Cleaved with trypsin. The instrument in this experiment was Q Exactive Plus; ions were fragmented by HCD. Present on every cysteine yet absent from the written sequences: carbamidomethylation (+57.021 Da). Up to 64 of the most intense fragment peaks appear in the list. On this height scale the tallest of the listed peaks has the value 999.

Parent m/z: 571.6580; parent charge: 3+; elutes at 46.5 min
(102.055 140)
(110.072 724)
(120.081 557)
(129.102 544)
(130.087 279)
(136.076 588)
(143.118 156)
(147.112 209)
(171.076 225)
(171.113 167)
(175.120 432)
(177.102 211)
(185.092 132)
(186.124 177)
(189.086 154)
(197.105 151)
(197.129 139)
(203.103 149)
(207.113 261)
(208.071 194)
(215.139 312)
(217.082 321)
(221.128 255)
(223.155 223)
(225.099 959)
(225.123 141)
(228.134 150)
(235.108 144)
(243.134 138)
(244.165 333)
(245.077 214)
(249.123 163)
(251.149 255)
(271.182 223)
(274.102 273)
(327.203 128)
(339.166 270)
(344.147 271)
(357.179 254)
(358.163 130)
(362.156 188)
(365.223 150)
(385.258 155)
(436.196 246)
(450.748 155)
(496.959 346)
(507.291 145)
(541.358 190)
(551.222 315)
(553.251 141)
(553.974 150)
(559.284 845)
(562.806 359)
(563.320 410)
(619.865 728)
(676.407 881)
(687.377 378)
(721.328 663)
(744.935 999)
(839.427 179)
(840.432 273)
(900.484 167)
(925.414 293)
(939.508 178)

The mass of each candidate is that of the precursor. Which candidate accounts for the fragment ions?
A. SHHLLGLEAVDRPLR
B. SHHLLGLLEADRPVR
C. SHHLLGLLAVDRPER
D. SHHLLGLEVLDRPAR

Which one? A, SHHLLGLEAVDRPLR. Count of matched b and y ions: 10 for A, 8 for B, 7 for C and 7 for D.

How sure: 99%
Fragment matches: imm(E) at 102.055, imm(H) at 110.072, y1 at 175.120, a2 at 197.105, b2 at 225.099, y4++ at 271.182, b3-H2O at 344.147, b3 at 362.156, y3 at 385.258, y13+++ at 496.959, y4 at 541.358, y10++ at 563.320, y11++ at 619.865, y12++ at 676.407, y13++ at 744.935